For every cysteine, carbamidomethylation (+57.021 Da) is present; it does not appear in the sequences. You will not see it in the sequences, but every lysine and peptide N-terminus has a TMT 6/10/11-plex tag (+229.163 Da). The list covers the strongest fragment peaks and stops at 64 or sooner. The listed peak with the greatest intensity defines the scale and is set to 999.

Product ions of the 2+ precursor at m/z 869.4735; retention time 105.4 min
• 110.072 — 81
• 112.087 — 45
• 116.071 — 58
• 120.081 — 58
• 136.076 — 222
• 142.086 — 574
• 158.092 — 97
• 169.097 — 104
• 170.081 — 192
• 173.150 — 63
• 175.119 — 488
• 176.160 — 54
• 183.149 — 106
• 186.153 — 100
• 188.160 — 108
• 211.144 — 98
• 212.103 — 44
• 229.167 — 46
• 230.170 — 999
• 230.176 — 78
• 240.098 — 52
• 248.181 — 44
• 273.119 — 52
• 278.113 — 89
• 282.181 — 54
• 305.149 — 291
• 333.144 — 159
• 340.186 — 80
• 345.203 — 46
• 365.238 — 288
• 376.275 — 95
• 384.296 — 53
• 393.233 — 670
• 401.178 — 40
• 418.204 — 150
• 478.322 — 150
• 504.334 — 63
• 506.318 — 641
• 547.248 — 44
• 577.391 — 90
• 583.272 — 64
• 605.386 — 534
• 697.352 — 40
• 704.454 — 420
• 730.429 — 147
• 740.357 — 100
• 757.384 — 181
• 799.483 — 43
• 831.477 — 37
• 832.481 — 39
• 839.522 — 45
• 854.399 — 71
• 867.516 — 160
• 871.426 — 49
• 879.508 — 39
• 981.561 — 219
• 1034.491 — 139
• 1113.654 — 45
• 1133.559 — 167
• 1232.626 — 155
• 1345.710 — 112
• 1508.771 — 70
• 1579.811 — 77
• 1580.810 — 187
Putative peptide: YLVVYNPLEQDR (high, 99%)
Mods: only the fixed ones
Molecular formula: C77[13C]4H125N18[15N]O23
Mass error: +1.4 ppm
Share of listed intensity explained: 69%
Backbone bonds with an ion: 9 of 11
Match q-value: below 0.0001
Protein: Alpha-mannosidase 2 (MAN2A1, Q16706)
Protein positions: 649-660
Residues whose order the peaks leave open: P7-L8, Q10-D11
What each peak is:
112.087  immonium R-NH3
136.076  immonium Y
158.092  y1-NH3
175.119  y1
183.149  internal PL-CO
211.144  internal PL
212.103  internal NP
230.170  tag ion
273.119  y2-NH3
278.113  internal YN
340.186  internal PLE
365.238  a1
393.233  b1
401.178  y3-NH3
418.204  y3
478.322  a2
506.318  b2
547.248  y4
577.391  a3
583.272  internal PLEQD
605.386  b3
704.454  b4
740.357  y6-NH3
757.384  y6
839.522  a5
854.399  y7-NH3
867.516  b5
871.426  y7
981.561  b6
1034.491  y8
1133.559  y9
1232.626  y10
1345.710  y11

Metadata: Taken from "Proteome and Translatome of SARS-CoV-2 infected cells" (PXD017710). Sample: Homo sapiens. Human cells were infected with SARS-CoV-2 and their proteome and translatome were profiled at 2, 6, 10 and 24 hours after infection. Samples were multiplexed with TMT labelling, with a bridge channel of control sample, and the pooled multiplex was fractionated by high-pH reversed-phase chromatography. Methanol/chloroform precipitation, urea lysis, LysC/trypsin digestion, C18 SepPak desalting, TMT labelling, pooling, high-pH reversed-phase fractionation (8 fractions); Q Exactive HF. The protease used was trypsin. Mass spectrometer Q Exactive HF, fragmentation HCD.